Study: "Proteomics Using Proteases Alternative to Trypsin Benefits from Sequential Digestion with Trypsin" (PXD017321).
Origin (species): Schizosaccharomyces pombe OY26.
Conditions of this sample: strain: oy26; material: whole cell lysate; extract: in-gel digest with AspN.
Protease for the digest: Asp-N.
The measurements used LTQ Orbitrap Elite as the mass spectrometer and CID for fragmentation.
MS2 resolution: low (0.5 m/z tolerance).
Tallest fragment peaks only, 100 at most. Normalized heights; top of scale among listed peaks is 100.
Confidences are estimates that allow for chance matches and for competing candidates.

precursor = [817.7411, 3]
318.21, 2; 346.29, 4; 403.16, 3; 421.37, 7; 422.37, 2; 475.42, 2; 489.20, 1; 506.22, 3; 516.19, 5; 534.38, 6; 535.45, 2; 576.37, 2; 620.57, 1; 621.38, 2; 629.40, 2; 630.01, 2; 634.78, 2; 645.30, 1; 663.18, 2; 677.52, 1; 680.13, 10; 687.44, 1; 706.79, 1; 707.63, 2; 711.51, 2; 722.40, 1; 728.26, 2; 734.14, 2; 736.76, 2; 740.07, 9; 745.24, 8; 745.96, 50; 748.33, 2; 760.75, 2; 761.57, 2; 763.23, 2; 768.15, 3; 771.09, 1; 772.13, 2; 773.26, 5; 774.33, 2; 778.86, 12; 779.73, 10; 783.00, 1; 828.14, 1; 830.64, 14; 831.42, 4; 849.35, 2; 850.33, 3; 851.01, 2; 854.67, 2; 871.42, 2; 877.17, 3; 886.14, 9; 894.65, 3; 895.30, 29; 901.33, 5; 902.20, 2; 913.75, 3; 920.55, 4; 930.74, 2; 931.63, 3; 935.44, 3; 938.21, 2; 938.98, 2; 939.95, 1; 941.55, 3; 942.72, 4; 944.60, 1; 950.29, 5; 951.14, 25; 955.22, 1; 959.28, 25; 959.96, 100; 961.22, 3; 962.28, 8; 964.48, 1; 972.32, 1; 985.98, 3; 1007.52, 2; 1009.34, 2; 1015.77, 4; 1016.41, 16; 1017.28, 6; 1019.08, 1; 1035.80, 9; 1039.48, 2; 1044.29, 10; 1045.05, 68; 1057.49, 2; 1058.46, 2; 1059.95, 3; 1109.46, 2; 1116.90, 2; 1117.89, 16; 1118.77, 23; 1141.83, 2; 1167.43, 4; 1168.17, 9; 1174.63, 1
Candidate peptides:
1) DTFGIEEGLMTTVHATTATQKTV	99%
Mods: none; Precursor error: +0.6 ppm; Backbone bonds with an ion: 8 of 22; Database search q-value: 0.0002; Measured neutral mass: 2450.201 Da
Explained peaks:
- 346.29: b(3)-H2O
- 421.37: b(4)
- 422.37: b(4) isotope
- 534.38: b(5)
- 535.45: b(5) isotope
- 576.37: y(5)
- 680.13: y(13)++
- 778.86: b(22)+++
- 830.64: y(16)++
- 886.14: y(17)-H2O++
- 895.30: y(17)++
- 920.55: y(9)
- 959.96: y(18)++
- 1016.41: y(19)++
- 1035.80: y(20)-H2O++